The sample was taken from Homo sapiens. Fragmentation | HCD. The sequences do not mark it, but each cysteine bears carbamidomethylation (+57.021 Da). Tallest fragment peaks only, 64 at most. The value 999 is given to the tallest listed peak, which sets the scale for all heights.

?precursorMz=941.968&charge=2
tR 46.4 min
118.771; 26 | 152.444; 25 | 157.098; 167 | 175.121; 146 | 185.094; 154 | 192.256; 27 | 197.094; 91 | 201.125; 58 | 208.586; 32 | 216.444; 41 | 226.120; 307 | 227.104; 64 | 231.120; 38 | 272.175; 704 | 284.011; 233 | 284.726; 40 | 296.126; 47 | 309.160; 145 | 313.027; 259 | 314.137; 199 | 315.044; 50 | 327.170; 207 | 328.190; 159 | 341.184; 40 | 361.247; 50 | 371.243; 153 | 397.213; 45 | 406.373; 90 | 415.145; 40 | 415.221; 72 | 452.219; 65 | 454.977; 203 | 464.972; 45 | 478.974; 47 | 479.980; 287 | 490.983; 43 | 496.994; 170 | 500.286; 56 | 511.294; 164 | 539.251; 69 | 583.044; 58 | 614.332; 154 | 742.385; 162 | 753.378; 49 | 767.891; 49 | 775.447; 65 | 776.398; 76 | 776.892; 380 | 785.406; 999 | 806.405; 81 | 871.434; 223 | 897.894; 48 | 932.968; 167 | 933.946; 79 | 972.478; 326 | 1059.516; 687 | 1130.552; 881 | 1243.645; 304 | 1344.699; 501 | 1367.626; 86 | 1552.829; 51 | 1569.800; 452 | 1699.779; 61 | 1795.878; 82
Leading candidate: SPEPQTLASTEQNEVPR [0.99]
Chemical formula: C78H127N23O31 | Theoretical neutral mass: 1881.9068 Da | Matched intensity: 75% | Cleavages seen: 15 of 16 | Taxon: Homo sapiens | Residues whose order the peaks leave open: P4-Q5
Fragment ions:
785.406	y14^2+
1130.552	y10
272.175	y2
1059.516	y9
1344.699	y12
1569.800	y14
776.892	y14-NH3^2+
972.478	y8
226.120	int. PQ
1243.645	y11
871.434	y7
327.170	int. PQT
314.137	b3
157.098	a2
932.968	p-H2O^2+
511.294	int. PQTLA
742.385	y6
614.332	y5
185.094	b2
371.243	y3
175.121	y1
309.160	int. PQT-H2O
1795.878	y16
806.405	b8-H2O
776.398	y14-H2O^2+
539.251	b5
452.219	int. PEPQ
227.104	int. PE
500.286	y4
753.378	b7
296.126	b3-H2O